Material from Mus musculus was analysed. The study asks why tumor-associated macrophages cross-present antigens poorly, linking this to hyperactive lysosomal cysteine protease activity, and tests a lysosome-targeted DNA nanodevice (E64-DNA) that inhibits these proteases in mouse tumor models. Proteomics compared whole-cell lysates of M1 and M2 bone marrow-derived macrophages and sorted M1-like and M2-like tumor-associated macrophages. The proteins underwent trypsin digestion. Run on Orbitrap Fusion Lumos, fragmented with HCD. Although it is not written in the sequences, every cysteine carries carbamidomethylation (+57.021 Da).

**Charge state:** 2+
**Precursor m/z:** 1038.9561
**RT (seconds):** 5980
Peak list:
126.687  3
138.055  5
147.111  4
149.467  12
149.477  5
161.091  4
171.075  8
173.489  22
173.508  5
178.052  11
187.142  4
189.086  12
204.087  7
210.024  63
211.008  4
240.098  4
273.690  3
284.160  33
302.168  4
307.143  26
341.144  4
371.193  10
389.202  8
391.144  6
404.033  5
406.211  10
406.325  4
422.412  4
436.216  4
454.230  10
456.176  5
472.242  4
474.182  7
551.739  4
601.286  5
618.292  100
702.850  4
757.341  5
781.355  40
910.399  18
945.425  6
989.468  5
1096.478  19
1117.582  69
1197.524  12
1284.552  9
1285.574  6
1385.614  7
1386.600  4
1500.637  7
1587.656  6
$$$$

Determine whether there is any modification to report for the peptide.
No modifications to list.

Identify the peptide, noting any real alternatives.
STISTSDTSTWEYPDVCK [0.99]

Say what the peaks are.
147.111,y(1)
161.091,a(2)
171.075,b(2)-H2O
189.086,b(2)
284.160,b(3)-H2O
302.168,b(3)
307.143,y(2)
371.193,b(4)-H2O
389.202,b(4)
391.144,internal-STSD
406.211,y(3)
472.242,b(5)-H2O
618.292,y(5)
781.355,y(6)
910.399,y(7)
1096.478,y(8)
1197.524,y(9)
1284.552,y(10)
1385.614,y(11)
1500.637,y(12)
1587.656,y(13)